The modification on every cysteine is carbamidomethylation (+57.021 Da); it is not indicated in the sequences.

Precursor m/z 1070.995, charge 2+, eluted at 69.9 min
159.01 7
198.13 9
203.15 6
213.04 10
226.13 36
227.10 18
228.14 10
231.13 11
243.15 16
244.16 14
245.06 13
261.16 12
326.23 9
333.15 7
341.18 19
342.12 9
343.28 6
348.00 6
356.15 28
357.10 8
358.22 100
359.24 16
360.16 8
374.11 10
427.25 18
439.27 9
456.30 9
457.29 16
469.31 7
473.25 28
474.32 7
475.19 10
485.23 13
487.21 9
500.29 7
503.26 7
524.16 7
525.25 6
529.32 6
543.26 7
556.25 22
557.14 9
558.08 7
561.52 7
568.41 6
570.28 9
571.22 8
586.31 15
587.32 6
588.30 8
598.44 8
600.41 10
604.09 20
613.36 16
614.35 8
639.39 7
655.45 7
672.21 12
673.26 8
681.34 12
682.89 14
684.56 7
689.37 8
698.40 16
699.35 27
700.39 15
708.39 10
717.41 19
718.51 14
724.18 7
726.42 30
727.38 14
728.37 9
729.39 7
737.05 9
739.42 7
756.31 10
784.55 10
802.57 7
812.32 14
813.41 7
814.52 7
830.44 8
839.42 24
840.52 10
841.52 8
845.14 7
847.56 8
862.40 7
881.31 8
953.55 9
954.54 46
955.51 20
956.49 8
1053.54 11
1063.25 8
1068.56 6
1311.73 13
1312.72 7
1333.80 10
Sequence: TEEDELLPEEAEGLIDPQN - near certain
Modified residues: none
Elemental formula: C90H141N21O39
Intensity explained: 33%
Cleavages seen: 11 of 18
Precursor neutral mass: 2139.975 Da
Residues whose order the peaks leave open: T1-E2, P8-E12, G13-L14, Q18-N19
Interpreted peaks: 358.22 = y3; 473.25 = y4; 699.35 = b6-H2O or y6; 604.09 = b5; 717.41 = b6; 341.18 = y3-NH3; 359.24 = y3 13C; 243.15 = y2-H2O; 586.31 = y5; 812.32 = b7-H2O; 1311.73 = y12; 261.16 = y2; 681.34 = y6-H2O; 231.13 = b2; 756.31 = y7; 213.04 = b2-H2O; 475.19 = b4; 689.37 = a6; 360.16 = b3; 830.44 = b7; 1312.72 = y12 13C; 474.32 = y4 13C; 739.42 = y7-NH3; 203.15 = a2; 1068.56 = y10-NH3; 587.32 = y5 13C

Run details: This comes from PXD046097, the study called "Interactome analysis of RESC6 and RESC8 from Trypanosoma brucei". The sample under study is from Trypanosoma brucei. Biotin labelling (100 µM, 20 min), mitochondrial isolation, streptavidin bead pulldown, SDS-aided on-bead precipitation and trypsin digestion; nano-LC on a 65 cm CSH C18 column, Orbitrap Fusion Lumos, DDA with HCD and ion trap MS2. The sample: strain: procyclic form 29-13; material: mitochondrial extract; extract: streptavidin pulldown of biotinylated proteins; genotype: RESC8-TurboID, RESC14 RNAi. Digested with trypsin. The peptide ions were fragmented by HCD; the mass spectrometer was Orbitrap Fusion Lumos. Low-resolution MS/MS; allow 0.5 m/z on fragment masses.